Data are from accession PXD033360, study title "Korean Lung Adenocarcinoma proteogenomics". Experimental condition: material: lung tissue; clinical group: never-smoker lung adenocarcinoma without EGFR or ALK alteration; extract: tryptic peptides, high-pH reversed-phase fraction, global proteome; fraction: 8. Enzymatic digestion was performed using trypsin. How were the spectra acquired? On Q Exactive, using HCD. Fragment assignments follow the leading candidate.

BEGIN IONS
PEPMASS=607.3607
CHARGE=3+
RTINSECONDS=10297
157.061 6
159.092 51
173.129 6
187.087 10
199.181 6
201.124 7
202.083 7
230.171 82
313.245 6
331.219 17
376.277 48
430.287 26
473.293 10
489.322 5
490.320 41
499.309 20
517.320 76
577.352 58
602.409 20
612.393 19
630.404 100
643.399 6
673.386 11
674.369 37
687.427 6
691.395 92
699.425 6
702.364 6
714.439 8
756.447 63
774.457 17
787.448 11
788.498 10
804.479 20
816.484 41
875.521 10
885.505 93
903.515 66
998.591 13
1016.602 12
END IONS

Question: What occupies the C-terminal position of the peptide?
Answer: K (lysine).

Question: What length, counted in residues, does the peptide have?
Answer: 12 residues in total.

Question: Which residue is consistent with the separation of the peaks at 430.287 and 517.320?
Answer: The peaks are 87.033 apart, matching serine (S) with residue mass 87.032.

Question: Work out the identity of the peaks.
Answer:
- 376.277: y1 +K(+229.16)
- 490.320: y2 +N
- 577.352: y3 +S
- 691.395: y4 +N
- 804.479: y5 +I
- 331.219: b1 +(+229.16)-T
- 430.287: b2 +V
- 517.320: b3 +S
- 630.404: b4 +L
- 816.484: b5 +W
- 903.515: b6 +S
- 1016.602: b7 +L
- 473.293: y2-NH3
- 673.386: y4-H2O
- 674.369: y4-NH3
- 787.448: y5-NH3
- 499.309: b3-H2O
- 612.393: b4-H2O
- 885.505: b6-H2O
- 998.591: b7-H2O
- 489.322: a3
- 602.409: a4
- 875.521: a6
- 173.129: internal SL-CO
- 201.124: internal SL
- 202.083: internal NS
- 159.092: immonium W
- 230.171: tag ion

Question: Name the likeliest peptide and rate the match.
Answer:
#1 (+229.16)-TVSLWSLINSNK(+229.16) - 99%

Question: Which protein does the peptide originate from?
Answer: Myotubularin (MTM1, Q13496), residues 495 to 506.